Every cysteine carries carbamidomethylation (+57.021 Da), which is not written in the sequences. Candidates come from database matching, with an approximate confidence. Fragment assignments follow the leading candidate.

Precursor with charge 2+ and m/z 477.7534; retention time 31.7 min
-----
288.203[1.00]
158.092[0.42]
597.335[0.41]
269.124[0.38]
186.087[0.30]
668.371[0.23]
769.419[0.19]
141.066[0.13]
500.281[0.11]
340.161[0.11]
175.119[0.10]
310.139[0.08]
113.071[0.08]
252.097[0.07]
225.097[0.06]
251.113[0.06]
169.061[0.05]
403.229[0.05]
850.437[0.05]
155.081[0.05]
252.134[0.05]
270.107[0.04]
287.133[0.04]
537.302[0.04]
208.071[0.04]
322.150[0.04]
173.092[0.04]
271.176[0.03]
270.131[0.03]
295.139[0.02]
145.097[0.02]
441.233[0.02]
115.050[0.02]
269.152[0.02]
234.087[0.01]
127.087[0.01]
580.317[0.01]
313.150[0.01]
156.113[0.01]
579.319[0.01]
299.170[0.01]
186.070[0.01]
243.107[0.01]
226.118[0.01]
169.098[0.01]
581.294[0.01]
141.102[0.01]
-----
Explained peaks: 175.119 = y1; 288.203 = y2; 403.229 = y3; 500.281 = y4; 597.335 = y5; 299.170 = y5 2+; 668.371 = y6; 769.419 = y7; 186.087 = b2; 287.133 = b3; 271.176 = y2-NH3; 579.319 = y5-H2O; 169.061 = b2-NH3; 269.124 = b3-H2O; 270.107 = b3-NH3; 340.161 = b4-H2O; 158.092 = a2; 141.102 = AP-CO internal; 145.097 = AT-CO internal; 155.081 = AT-H2O internal; 169.098 = AP internal; 173.092 = AT internal; 310.139 = PPD internal
Best candidate: NATAPPDLR
Confidence: 99%
Mods: none
Calculated mass: 953.4930 Da
Mass error: -0.8 ppm
Protein: Histamine N-methyltransferase (HNMT, P50135)
Residues: 251-259

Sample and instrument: The origin of the sample is Homo sapiens. Fragmentation | HCD.